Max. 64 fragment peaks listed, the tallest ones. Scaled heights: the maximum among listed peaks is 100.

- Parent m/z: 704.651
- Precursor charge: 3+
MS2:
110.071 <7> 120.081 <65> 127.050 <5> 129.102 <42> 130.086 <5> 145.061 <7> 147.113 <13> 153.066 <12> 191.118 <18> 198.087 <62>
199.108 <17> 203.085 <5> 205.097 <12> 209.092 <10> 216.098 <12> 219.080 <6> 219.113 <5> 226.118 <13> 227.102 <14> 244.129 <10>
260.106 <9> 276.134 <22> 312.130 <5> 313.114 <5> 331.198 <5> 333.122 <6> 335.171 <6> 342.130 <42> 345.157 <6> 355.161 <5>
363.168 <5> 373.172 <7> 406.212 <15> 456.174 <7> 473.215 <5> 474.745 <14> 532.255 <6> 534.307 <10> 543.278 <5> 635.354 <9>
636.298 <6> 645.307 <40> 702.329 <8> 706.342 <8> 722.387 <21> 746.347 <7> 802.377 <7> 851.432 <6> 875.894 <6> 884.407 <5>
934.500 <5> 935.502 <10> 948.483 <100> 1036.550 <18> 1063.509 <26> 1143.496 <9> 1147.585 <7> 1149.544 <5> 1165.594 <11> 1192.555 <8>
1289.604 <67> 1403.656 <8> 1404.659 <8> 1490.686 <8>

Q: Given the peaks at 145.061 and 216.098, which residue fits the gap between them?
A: The step is 71.037; alanine (A) has residue mass 71.037 and matches it.

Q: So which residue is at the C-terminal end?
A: It is lysine (K).

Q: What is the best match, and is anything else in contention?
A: GSAFGAMSNPEDPESTKC(+57.02)VK
Estimated probability: 99%

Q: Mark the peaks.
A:
F immonium 120.081
b_2-18 127.050
y_1-18 129.102
y_1-17 130.086
b_2 145.061
y_1 147.113
internal AF-28 191.118
b_3-18 198.087
internal PE-28 199.108
internal AM 203.085
internal FG 205.097
internal PE-18 209.092
b_3 216.098
internal MS 219.080
internal AF 219.113
internal PE 227.102
internal C(+57.02)V 260.106
internal AFG 276.134
internal MSN 333.122
a_4 335.171
internal PED 342.130
b_4-18 345.157
b_4 363.168
y_3 406.212
internal NPED 456.174
b_6-18 473.215
y_8(2+) 474.745
y_9(2+) 532.255
y_4 534.307
internal PESTK 543.278
y_5 635.354
y_11-18(2+) 636.298
y_11(2+) 645.307
y_12(2+) 702.329
y_6 722.387
y_7 851.432
y_8 948.483
y_9 1063.509
y_10 1192.555
y_11 1289.604
y_12 1403.656
y_12 13C 1404.659
y_13 1490.686

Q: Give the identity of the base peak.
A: That peak, m/z 948.483, is y_8: the last 8 residues (PESTKCVK), charge 1+.

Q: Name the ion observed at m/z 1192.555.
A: The peak at m/z 1192.555 is y_10: the last 10 residues (EDPESTKCVK), charge 1+.